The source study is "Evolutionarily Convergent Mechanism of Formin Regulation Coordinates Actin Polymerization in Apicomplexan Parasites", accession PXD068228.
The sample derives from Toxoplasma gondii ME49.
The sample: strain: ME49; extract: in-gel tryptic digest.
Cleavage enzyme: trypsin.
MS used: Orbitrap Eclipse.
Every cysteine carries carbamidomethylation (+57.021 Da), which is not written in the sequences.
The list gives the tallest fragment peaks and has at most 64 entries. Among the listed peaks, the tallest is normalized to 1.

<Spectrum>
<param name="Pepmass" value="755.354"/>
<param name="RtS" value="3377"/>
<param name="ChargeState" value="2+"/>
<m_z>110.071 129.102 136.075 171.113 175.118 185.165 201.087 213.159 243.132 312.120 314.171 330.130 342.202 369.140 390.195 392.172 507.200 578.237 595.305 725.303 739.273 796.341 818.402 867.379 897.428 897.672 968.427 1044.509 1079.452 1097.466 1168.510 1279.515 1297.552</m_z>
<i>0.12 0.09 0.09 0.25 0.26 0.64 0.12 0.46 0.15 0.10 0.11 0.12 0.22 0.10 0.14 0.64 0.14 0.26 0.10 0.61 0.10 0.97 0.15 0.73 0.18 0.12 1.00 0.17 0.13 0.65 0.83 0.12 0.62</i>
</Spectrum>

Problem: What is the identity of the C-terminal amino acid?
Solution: Arginine, written R.

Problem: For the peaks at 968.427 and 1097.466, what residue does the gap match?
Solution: Spacing 129.039 -> glutamate (E), residue mass 129.043.

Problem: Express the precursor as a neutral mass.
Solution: In daltons, 1508.693, from (m/z − 1.00728) × 2.

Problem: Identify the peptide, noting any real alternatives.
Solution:
1. VLEAETAAFADGCR, 99%

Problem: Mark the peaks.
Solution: 175.118 y1, 185.165 a2, 201.087 internal-EA, 213.159 b2, 243.132 internal-LE, 312.120 internal-EAE-H2O, 314.171 internal-LEA, 330.130 internal-EAE, 342.202 b3, 392.172 y3, 507.200 y4, 578.237 y5, 725.303 y6, 796.341 y7, 867.379 y8, 968.427 y9, 1079.452 y10-H2O, 1097.466 y10, 1168.510 y11, 1297.552 y12

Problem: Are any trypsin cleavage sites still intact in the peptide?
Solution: Missed sites: 0.

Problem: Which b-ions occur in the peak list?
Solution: b2 and b3.

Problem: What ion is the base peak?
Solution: m/z 968.427 is identified as y9, representing the last 9 residues (TAAFADGCR), charge 1+.

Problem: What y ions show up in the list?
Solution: y1, y3, y4, y5, y6, y7, y8, y9, y10, y11 and y12.